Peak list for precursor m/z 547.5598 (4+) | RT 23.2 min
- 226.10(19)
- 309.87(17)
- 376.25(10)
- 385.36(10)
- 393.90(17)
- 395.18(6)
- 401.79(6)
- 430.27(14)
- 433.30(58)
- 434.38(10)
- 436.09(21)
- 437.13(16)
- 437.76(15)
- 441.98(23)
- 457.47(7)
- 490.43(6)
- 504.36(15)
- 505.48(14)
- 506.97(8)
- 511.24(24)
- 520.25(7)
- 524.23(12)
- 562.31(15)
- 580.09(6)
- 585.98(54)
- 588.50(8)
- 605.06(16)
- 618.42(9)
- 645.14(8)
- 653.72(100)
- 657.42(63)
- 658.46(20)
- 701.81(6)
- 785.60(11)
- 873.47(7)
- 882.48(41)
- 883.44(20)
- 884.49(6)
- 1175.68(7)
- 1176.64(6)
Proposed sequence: [TMT6plex]-ANELPQPPVPEPANAGK[TMT6plex] 99%
Modifications: a TMT 6/10/11-plex tag on the N-terminus and a TMT 6/10/11-plex tag on K17
Formula: C92[13C]8H161N23[15N]2O29
Error: -0.0 ppm
Bonds covered: 9 of 16
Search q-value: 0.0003
Taxon: Homo sapiens
Measured neutral mass: 2186.210 Da
Order not shown by the fragments: A1-L4, P5-Q6, P8-V9, P10-E11, P12-A13
Explained peaks:
653.72  y11++
657.42  b4
433.30  y2
882.48  b6
441.98  b6++
658.46  b4 iso1
883.44  b6 iso1
309.87  y4++
393.90  y6++
605.06  y10++
504.36  y3
785.60  b13++
434.38  y2 iso1
376.25  y1
618.42  y4
588.50  b9++
506.97  y8++
1175.68  b9
490.43  b7++
1176.64  b9 iso1

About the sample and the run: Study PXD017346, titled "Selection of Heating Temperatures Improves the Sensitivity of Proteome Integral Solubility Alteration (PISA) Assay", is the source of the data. Material from Homo sapiens was analysed. The study evaluates how the choice of heating temperatures affects the sensitivity of the proteome integral solubility alteration (PISA) thermal shift assay. Human cell line lysate was treated with a ligand (here 10 mM NAD) or control, heated at selected temperatures (52 and 54 °C), and the soluble fractions were compared by TMT-based quantitative proteomics. Conditions of this sample: material: cell line lysate. For digestion, trypsin was used. Fragmentation was carried out by CID, with Orbitrap Fusion as the instrument. Low-resolution MS/MS; allow 0.5 m/z on fragment masses.